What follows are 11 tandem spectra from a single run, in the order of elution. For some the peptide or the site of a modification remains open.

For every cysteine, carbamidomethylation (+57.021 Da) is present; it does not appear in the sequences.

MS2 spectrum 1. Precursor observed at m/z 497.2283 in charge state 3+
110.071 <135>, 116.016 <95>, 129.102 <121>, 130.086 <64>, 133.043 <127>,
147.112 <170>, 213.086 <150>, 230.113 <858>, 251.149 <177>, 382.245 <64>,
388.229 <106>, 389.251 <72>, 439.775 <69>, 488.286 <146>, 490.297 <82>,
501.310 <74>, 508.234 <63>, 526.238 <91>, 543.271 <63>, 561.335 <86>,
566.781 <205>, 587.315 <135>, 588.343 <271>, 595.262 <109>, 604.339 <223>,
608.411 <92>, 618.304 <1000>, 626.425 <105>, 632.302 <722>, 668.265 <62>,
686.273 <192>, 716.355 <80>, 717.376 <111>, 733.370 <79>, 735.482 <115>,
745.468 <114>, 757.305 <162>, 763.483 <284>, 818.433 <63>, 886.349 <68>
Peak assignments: 147.112 y1 +K, 389.251 y3 +AK[Carbamyl], 490.297 y4 +T, 604.339 y5 +N, 251.149 b2 +IH, 526.238 b5 +MGS, 686.273 b6 +C, 757.305 b7 +A, 886.349 b8 +E, 129.102 y1-H2O, 130.086 y1-NH3, 587.315 y5-NH3, 716.355 y6-NH3, 508.234 b5-H2O, 668.265 b6-H2O, 110.071 imm(H), 133.043 imm(C(cam))
Match: IHMGSCAENTAK[Carbamyl]K
P(correct): 0.90
Lower-ranked matches: none
PTMs: carbamylation on K12
Calculated monoisotopic mass: 1488.6813 Da
Protein: Acetyl-CoA acetyltransferase, mitochondrial (ACAT1, P24752)
Order not shown by the fragments: I1-H2, M3-S5, A11-K12

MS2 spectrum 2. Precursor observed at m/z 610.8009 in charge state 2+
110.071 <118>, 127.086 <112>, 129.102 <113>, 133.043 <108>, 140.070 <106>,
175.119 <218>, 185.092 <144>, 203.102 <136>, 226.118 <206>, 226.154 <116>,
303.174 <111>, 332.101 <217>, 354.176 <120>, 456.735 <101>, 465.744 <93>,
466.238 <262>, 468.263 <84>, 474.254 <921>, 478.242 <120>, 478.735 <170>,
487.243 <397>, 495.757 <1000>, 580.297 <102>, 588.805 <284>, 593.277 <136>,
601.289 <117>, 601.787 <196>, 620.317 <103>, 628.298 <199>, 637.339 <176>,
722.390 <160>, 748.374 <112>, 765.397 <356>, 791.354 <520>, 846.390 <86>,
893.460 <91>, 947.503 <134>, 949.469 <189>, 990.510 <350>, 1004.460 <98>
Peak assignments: 175.119 y1 +R, 303.174 y2 +Q, 466.238 y3 +Y, 637.339 y4 +K[Carbamyl], 765.397 y5 +Q, 893.460 y6 +Q, 990.510 y7 +P, 495.757 y7²⁺, 620.317 y4-NH3, 748.374 y5-NH3, 487.243 y7-NH3²⁺, 203.102 a2, 226.118 PQ internal, 354.176 PQQ internal
Match: ETPQQK[Carbamyl]YQR
P(correct): 0.90
Lower-ranked matches: none
PTMs: carbamylation on K6
Calculated monoisotopic mass: 1219.5945 Da
Protein: Dynactin subunit 2 (DCTN2, Q13561)
Order not shown by the fragments: E1-T2

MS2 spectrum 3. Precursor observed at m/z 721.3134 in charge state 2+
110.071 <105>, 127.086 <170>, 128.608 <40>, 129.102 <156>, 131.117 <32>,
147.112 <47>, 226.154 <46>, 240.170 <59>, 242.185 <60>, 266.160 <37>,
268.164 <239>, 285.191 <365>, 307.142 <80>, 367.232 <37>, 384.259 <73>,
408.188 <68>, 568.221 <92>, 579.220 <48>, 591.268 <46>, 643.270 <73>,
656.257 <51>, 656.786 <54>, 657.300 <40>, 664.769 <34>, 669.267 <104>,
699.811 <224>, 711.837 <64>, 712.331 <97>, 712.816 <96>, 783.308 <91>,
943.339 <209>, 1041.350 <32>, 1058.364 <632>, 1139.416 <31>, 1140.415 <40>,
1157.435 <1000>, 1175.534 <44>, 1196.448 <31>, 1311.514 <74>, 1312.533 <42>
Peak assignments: 147.112 y1 +K, 307.142 y2 +C, 408.188 y3 +T, 568.221 y4 +C, 669.267 y5 +T, 783.308 y6 +N, 943.339 y7 +C, 1058.364 y8 +D, 1157.435 y9 +V, 579.220 y9²⁺, 664.769 y10²⁺ +K[Carbamyl], 285.191 b2 +IK[Carbamyl], 384.259 b3 +V, 129.102 y1-H2O, 1139.416 y9-H2O, 1140.415 y9-NH3, 1311.514 y10-NH3, 656.257 y10-NH3²⁺, 268.164 b2-NH3, 367.232 b3-NH3
Match: IK[Carbamyl]VDCNTCTCK
P(correct): 0.90
Lower-ranked matches: none
PTMs: carbamylation on K2
Calculated monoisotopic mass: 1440.6160 Da
Protein: Mucin-2 (MUC2, Q02817)
Order not shown by the fragments: none

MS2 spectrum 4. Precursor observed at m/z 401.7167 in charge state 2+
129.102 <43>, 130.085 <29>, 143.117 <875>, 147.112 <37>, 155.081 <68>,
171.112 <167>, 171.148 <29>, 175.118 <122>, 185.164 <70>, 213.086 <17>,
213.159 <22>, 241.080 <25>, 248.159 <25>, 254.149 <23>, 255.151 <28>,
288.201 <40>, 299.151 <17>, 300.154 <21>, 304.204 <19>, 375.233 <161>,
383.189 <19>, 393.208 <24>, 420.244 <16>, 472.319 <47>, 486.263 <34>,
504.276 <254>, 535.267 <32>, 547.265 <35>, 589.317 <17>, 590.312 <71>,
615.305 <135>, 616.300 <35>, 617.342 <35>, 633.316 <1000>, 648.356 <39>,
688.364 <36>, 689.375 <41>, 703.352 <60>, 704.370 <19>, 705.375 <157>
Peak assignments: 147.112 y1 +K, 248.159 y2 +T, 420.244 y4 +AT, 535.267 y5 +D, 648.356 y6 +I, 705.375 y7 +G, 155.081 b2 +PG, 383.189 b4 +ID, 129.102 y1-H2O, 130.085 y1-NH3, 393.208 precursor-NH3²⁺
Match: PGIDATTK
P(correct): 0.90
Lower-ranked matches: none
PTMs: none
Calculated monoisotopic mass: 801.4232 Da
Protein: Neuroblast differentiation-associated protein AHNAK (AHNAK, Q09666)
Order not shown by the fragments: A5-T6

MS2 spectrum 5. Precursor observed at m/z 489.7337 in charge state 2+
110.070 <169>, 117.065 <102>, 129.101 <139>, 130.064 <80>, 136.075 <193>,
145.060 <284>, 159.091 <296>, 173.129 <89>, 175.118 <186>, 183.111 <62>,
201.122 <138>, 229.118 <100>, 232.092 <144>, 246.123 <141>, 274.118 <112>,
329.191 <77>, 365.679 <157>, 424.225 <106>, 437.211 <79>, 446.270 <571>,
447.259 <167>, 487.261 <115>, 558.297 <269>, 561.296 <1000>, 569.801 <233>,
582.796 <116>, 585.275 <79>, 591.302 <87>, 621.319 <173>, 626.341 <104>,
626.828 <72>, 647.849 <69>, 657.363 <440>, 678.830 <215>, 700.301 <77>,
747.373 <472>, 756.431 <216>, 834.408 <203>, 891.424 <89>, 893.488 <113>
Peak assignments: 175.118 y1 +R, 446.270 y4 +GTL, 561.296 y5 +D, 747.373 y6 +W, 834.408 y7 +S, 891.424 y8 +G, 145.060 b2 +SG, 232.092 b3 +S, 365.679 y6-NH3²⁺, 437.211 y8-H2O²⁺, 117.065 a2, 246.123 SW-CO internal, 274.118 SW internal, 159.091 imm(W)
Match: SGSWDGTLR
P(correct): 0.99
Lower-ranked matches: none
PTMs: none
Calculated monoisotopic mass: 977.4567 Da
Protein: Small ribosomal subunit protein RACK1 (RACK1, P63244)
Order not shown by the fragments: G6-L8

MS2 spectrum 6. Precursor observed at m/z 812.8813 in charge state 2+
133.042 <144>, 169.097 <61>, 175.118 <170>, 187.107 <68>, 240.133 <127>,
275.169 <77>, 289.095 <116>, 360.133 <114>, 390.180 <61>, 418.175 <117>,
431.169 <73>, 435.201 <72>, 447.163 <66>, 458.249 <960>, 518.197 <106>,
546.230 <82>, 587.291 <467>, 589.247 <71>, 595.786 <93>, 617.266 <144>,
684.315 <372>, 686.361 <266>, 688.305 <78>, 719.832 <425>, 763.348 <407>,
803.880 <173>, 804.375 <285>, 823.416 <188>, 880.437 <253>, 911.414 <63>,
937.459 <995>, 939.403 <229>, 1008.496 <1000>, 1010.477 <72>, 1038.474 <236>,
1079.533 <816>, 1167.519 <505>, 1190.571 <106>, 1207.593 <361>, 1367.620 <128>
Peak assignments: 175.118 y1 +R, 458.249 y3 +PW, 587.291 y4 +E, 686.361 y5 +V, 823.416 y6 +H, 880.437 y7 +G, 937.459 y8 +G, 1008.496 y9 +A, 1079.533 y10 +A, 1207.593 y11 +Q, 1367.620 y12 +C, 684.315 y12²⁺, 719.832 y13²⁺ +A, 763.348 y14²⁺ +S, 187.107 b2 +VS, 418.175 b4 +AC, 546.230 b5 +Q, 617.266 b6 +A, 688.305 b7 +A, 939.403 b10 +GGH, 1038.474 b11 +V, 1167.519 b12 +E, 1190.571 y11-NH3, 595.786 y11-NH3²⁺, 169.097 b2-H2O, 240.133 b3-H2O, 390.180 a4, 911.414 a10, 1010.477 a11, 803.880 precursor-H2O²⁺, 804.375 precursor-NH3²⁺, 289.095 CQ internal, 360.133 ACQ internal, 431.169 ACQA internal, 447.163 SACQ internal, 133.042 imm(C(cam))
Match: VSACQAAGGHVEPWR
P(correct): 0.99
Lower-ranked matches: none
PTMs: only the fixed ones
Calculated monoisotopic mass: 1623.7576 Da
Protein: IgGFc-binding protein (FCGBP, Q9Y6R7)
Order not shown by the fragments: P13-W14

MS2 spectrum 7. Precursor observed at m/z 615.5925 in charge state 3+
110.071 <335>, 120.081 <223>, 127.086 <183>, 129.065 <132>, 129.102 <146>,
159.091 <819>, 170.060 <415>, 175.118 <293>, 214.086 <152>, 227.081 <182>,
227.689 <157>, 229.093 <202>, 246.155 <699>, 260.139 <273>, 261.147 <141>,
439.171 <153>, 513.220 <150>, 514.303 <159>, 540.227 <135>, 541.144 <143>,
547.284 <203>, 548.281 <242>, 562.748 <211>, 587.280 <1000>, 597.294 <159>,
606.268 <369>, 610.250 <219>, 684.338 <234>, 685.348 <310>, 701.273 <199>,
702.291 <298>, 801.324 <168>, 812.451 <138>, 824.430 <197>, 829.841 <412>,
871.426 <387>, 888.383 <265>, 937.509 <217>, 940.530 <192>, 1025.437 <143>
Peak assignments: 175.118 y1 +R, 246.155 y2 +A, 587.280 y5 +PED, 702.291 y6 +D, 888.383 y7 +W, 1025.437 y8 +H, 513.220 y8²⁺, 701.273 y11²⁺ +CDT, 801.324 y13²⁺ +SL, 829.841 y14²⁺ +G, 439.171 HWD internal, 110.071 imm(H), 159.091 imm(W)
Match: WGSLCDTHWDPEDAR
P(correct): 0.99
Lower-ranked matches: none
PTMs: only the fixed ones
Calculated monoisotopic mass: 1843.7584 Da
Protein: Scavenger receptor cysteine-rich type 1 protein M160 (CD163L1, Q9NR16)
Order not shown by the fragments: S3-L4, C5-T7, P11-D13

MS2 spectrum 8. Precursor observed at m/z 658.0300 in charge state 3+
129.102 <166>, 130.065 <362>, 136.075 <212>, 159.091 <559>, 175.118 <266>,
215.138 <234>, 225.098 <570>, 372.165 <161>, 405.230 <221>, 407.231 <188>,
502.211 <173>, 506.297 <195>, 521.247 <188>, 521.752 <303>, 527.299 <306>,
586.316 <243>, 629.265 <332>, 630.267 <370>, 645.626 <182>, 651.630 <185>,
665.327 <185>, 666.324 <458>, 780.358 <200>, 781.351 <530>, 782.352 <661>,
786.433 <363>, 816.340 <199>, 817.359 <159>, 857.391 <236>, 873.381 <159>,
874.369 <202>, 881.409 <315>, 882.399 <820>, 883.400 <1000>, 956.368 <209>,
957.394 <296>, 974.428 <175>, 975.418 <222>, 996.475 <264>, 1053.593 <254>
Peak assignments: 586.316 y6, 786.433 y8 +TV, 1053.593 y11 +PGI, 527.299 y11²⁺, 129.102 y1-H2O, 215.138 a2
Match: EIGTHK[Carbamyl]PLPGITVGDIGPK
P(correct): 0.20
Lower-ranked matches: [Carbamyl]-EIGTHKPLPGITVGDIGPK (confidence 0.05)
These differ only in where the modification sits.

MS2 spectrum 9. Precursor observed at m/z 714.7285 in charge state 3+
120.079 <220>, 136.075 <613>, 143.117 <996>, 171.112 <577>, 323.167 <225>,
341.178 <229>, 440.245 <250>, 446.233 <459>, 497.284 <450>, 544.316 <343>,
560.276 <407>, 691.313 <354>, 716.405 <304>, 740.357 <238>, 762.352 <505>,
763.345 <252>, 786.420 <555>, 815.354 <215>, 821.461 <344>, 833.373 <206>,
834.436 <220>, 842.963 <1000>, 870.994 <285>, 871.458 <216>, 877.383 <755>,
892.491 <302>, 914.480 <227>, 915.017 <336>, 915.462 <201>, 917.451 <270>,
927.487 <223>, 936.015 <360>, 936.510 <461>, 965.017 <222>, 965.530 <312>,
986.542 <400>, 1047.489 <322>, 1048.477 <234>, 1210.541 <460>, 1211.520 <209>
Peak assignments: 917.451 y8, 786.420 y13²⁺, 842.963 y14²⁺ +I, 892.491 y15²⁺ +V, 936.015 y16²⁺ +S, 986.542 y17²⁺ +T, 171.112 b2 +GL, 834.436 y14-NH3²⁺, 927.487 y16-NH3²⁺, 341.178 b4-H2O, 440.245 b5-H2O, 143.117 a2, 936.510 y16²⁺+i
Match: GLTSVINQK[Carbamyl]LKDDEVAQLK
P(correct): 0.20
Lower-ranked matches: GLTSVINQKLK[Carbamyl]DDEVAQLK (confidence 0.15)
These differ only in where the modification sits.

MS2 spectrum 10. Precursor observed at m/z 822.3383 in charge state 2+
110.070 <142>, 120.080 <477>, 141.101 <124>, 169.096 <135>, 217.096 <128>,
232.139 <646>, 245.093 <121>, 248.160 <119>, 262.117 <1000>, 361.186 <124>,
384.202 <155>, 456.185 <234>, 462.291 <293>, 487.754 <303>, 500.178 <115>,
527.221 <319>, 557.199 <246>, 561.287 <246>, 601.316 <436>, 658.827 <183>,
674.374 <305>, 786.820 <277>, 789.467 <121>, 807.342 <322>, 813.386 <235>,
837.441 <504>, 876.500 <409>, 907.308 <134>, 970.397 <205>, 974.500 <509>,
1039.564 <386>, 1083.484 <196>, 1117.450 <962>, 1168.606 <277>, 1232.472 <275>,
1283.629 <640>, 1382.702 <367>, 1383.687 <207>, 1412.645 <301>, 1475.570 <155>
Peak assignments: 907.308 y6, 1117.450 y8 +PL, 1232.472 y9 +D, 1475.570 y11 +GW, 786.820 y12²⁺ +P, 169.096 b2 +AP, 527.221 b5 +GWD, 141.101 a2, 456.185 PGWD internal
Match: APGWDPLCWD[Dehydrated]ECR
P(correct): 0.55
Lower-ranked matches: APGWDPLCWDE[Dehydrated]CR (confidence 0.30)
These differ only in where the modification sits.
Protein: IgGFc-binding protein (FCGBP, Q9Y6R7)

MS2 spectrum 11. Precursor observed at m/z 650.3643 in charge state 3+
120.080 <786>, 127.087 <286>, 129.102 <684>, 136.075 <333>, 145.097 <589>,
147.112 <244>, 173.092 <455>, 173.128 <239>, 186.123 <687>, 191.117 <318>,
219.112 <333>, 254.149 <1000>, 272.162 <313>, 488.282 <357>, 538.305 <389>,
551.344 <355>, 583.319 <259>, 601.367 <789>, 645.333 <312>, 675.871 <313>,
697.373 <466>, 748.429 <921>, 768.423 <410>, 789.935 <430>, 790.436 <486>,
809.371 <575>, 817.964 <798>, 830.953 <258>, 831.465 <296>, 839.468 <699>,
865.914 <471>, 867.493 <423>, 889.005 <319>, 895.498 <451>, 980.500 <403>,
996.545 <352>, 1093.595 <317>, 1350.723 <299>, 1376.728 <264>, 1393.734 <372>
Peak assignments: 488.282 y4, 601.367 y5 +L, 748.429 y6 +F, 895.498 y7 +F, 996.545 y8 +T, 1350.723 y11 +PEK, 675.871 y11²⁺, 789.935 y13²⁺ +GK[Carbamyl], 839.468 y14²⁺ +V, 889.005 y15²⁺ +V, 173.092 b2 +AT, 272.162 b3 +V, 830.953 y14-NH3²⁺, 254.149 b3-H2O, 145.097 a2, 120.080 imm(F), 790.436 y13²⁺+i
Match: ATVVGK[Carbamyl]PEKTFFLEALR
P(correct): 0.50
Lower-ranked matches: ATVVGKPEK[Carbamyl]TFFLEALR (confidence 0.35)
These differ only in where the modification sits.
Protein: Haloacid dehalogenase-like hydrolase domain-containing protein 2 (HDHD2, Q9H0R4)

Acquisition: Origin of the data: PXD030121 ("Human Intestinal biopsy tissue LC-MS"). The sample material stems from Homo sapiens. Conditions of this sample: material: colon biopsy tissue; clinical group: severe ulcerative colitis; treatment: none (no infliximab history). Peptides were produced with trypsin as the protease. Fragment spectra were generated by HCD and measured on Orbitrap Exploris 480.